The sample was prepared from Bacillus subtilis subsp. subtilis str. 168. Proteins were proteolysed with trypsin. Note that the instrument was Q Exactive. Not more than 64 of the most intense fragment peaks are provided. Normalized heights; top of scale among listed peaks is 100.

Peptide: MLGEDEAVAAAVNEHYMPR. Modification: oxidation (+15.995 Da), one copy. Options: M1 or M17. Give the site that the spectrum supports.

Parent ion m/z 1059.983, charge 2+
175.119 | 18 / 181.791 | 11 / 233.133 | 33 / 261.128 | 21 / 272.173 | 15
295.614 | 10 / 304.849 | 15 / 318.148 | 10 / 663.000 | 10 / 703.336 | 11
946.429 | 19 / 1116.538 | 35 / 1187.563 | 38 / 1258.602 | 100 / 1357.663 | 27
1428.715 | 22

The modification lies on M1, hence M(ox)LGEDEAVAAAVNEHYMPR. The ions y9 at 1116.538, y10 at 1187.563 and y11 at 1258.602 fit M1 and not M17.

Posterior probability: 99%
Matched peaks: 175.119 (y1), 233.133 (a2), 261.128 (b2), 272.173 (y2), 318.148 (b3), 703.336 (y5), 946.429 (y7), 1116.538 (y9), 1187.563 (y10), 1258.602 (y11), 1357.663 (y12), 1428.715 (y13)